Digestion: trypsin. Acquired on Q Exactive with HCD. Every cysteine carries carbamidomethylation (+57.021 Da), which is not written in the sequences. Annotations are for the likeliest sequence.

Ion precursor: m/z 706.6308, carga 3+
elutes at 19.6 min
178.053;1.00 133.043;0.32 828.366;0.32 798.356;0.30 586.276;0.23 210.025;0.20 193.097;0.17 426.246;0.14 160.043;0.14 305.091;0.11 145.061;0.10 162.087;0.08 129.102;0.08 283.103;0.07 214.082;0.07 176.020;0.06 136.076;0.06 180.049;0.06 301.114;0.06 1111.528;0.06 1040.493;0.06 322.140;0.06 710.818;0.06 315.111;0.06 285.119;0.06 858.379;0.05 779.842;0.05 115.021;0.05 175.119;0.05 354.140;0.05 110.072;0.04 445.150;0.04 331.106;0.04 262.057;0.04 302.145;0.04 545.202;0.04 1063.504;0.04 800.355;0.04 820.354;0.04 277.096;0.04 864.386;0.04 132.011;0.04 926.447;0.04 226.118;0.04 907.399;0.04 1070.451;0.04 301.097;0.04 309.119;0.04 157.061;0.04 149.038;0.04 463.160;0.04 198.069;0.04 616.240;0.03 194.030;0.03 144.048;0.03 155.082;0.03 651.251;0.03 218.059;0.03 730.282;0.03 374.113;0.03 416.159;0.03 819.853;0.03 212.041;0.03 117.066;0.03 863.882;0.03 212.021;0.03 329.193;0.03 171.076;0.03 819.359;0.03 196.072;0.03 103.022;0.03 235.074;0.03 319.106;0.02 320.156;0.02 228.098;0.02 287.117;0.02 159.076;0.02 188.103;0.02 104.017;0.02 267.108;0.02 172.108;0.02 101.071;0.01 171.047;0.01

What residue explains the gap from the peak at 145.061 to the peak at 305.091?
Peak-to-peak difference 160.030; matches cysteine (C) with carbamidomethylation, residue mass 160.031.

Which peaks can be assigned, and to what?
[(175.119, "y1 +R"), (329.193, "y3 +PG"), (426.246, "y4 +P"), (586.276, "y5 +C"), (798.356, "y7 +PD"), (926.447, "y8 +K"), (1040.493, "y9 +N"), (1111.528, "y10 +A"), (779.842, "y14++"), (828.366, "y15++ +P"), (863.882, "y16++ +A"), (907.399, "y17++ +S"), (145.061, "b2 +SG"), (305.091, "b3 +C"), (463.160, "b5 +SA"), (819.359, "y15-H2O++"), (819.853, "y15-NH3++"), (374.113, "b4-H2O"), (445.150, "b5-H2O"), (117.066, "a2"), (277.096, "a3"), (226.118, "internal APG"), (301.097, "internal CSA-H2O"), (315.111, "internal PGC"), (319.106, "internal CSA"), (416.159, "internal CSAP"), (545.202, "internal PGCTE"), (616.240, "internal PGCTEA"), (133.043, "imm(C(cam))"), (820.354, "y15-NH3++ iso1"), (864.386, "y16++ iso1")]

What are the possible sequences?
SGCSAPGCTEANKPDCPPGR (confidence 0.99)